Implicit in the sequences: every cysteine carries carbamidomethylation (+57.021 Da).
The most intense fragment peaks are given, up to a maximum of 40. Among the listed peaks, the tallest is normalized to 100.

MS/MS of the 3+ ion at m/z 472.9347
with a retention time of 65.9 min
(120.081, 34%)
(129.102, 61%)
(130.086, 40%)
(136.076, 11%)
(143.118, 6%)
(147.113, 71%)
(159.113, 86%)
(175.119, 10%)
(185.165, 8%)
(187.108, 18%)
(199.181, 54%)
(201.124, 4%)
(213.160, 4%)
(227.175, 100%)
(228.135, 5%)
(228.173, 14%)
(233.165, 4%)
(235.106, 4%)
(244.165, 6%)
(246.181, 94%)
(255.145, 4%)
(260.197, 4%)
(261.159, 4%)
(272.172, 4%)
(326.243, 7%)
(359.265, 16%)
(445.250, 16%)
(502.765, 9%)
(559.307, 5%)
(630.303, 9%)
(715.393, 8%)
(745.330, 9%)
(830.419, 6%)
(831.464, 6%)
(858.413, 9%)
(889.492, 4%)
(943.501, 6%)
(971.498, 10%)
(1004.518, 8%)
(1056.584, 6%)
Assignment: SVLLDDRVMAGIK
Confidence: very strong
Other candidates: none close
Formula: C61H109N17O19S; Theoretical neutral mass: 1415.7806 Da; Mass error: +1.2 ppm; Protein: Acetate kinase (ackA, Q73P66); Protein positions: 102-114
Fragment assignments:
* 159.11 = y(3)^2
* 147.11 = y(1)
* 129.10 = y(1)-H2O
* 130.09 = y(1)-NH3
* 187.11 = b(2)
* 445.25 = y(8)^2
* 502.77 = y(9)^2
* 1004.52 = y(9)
* 326.24 = int(VLL)
* 559.31 = y(10)^2
* 260.20 = y(2)
* 889.49 = y(8)

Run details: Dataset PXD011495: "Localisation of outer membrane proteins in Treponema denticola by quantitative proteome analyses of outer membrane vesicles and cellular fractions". Source organism: Treponema denticola ATCC 35405. Conditions of this sample: strain: ATCC 35405. Protein cleavage by trypsin. Instrument = Q Exactive.